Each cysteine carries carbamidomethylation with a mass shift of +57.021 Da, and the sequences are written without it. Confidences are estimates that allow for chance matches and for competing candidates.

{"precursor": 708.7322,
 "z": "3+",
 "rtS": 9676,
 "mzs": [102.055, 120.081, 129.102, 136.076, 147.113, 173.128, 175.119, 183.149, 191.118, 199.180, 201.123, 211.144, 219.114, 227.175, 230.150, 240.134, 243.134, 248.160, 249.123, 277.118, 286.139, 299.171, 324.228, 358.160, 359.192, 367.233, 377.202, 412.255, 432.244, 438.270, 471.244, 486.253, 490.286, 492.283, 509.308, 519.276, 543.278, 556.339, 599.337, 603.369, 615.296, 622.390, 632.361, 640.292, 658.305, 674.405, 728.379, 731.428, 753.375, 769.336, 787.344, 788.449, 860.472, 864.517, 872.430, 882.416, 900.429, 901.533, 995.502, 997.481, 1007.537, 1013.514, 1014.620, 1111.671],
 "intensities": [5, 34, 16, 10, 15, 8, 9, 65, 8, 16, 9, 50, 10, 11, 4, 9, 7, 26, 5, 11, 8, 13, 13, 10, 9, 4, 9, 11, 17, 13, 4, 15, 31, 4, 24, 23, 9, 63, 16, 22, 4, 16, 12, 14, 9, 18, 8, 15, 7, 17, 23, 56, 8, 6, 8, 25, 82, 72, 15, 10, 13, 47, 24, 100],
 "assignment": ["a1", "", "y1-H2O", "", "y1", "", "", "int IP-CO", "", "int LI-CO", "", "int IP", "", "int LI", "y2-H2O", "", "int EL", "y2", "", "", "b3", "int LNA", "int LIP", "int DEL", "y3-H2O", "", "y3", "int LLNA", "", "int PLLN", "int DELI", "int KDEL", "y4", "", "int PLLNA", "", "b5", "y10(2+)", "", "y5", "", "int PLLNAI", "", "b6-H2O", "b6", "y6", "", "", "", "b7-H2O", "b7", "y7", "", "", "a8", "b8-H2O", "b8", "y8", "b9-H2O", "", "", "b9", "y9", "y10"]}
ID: EGVEKDELIPLLNAILETK
Certainty: almost certain, 99%
Modifications: none | Chemical formula: C95H162N22O32 | Precursor neutral mass: 2123.175 Da | Stretches of unproven order: E1-V3, E4-K5

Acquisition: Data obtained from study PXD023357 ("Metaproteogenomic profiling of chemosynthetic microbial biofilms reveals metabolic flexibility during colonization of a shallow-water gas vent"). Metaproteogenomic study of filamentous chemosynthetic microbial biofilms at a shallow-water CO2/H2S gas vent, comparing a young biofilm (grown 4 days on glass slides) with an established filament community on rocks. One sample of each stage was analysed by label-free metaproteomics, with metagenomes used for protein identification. Sample conditions: organism: microbial mat metagenome (Epsilon- and Gammaproteobacteria); material: filamentous microbial biofilm; setting: shallow-water marine gas vent, about 3 m depth; extract: total protein, Laemmli buffer and urea, in-gel trypsin digest; method: label-free nanoLC-MS/MS, C18, Q Exactive HF, data-dependent acquisition. Digest: trypsin.